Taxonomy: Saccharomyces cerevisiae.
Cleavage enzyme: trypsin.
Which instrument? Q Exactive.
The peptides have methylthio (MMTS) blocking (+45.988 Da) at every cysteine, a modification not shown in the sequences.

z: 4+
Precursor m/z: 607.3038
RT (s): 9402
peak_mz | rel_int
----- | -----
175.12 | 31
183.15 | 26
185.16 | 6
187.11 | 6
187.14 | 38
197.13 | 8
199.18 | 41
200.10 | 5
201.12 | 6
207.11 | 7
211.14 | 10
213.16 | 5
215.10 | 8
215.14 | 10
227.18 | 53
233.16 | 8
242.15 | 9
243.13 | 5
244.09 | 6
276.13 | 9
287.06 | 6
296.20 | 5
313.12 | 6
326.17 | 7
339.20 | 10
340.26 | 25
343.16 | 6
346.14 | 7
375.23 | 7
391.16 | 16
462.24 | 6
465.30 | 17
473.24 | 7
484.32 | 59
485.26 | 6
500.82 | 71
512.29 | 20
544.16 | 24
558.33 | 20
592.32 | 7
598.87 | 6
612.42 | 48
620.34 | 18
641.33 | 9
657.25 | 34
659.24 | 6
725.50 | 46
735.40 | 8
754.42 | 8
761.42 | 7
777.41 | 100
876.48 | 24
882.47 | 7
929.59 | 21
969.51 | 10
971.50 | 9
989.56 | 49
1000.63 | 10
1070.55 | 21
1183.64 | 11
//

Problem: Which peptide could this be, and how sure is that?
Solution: HCEQLFTPLQLTSQIEHSIR
Estimated confidence: 99%

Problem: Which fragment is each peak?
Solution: 175.12 = y1, 375.23 = y3, 512.29 = y4, 641.33 = y5, 754.42 = y6, 882.47 = y7, 969.51 = y8, 485.26 = y8^2, 1070.55 = y9, 1183.64 = y10, 592.32 = y10^2, 761.42 = y13^2, 287.06 = b2, 544.16 = b4, 657.25 = b5, 876.48 = y15-H2O^2, 339.20 = int PLQ

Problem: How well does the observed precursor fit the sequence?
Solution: The calculated m/z comes out at 607.3043, for an error of -0.9 ppm.